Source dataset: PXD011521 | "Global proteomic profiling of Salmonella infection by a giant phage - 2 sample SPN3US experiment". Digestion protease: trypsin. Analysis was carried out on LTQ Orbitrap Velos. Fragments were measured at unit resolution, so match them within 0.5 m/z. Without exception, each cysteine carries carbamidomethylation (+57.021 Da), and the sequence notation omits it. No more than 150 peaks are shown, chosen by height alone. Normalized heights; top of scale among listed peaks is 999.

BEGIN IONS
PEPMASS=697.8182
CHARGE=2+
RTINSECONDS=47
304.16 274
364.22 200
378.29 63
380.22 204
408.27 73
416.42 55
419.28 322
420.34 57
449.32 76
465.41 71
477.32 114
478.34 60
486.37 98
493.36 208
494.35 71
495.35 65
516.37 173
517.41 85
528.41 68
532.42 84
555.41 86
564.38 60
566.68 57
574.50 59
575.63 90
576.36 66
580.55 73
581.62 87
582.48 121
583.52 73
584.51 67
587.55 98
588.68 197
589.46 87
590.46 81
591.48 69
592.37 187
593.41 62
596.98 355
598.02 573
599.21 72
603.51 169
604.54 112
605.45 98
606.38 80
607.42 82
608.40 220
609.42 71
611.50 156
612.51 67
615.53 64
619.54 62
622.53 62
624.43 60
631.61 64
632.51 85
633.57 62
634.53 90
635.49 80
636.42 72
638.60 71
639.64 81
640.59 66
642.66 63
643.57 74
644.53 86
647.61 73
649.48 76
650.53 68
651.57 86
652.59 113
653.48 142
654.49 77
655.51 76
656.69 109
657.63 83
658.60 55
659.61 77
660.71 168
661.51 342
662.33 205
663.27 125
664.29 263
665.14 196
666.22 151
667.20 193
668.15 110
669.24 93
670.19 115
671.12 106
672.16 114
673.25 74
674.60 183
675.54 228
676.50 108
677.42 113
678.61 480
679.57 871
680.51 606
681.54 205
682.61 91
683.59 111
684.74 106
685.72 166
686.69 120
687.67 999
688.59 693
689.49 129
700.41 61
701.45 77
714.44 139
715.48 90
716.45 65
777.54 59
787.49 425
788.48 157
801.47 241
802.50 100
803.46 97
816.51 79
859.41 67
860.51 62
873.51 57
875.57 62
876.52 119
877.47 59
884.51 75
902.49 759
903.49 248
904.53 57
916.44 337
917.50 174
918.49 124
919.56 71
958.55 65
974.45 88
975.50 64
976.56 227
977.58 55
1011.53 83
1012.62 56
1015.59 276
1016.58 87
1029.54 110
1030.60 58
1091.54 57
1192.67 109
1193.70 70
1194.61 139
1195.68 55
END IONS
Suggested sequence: no reliable match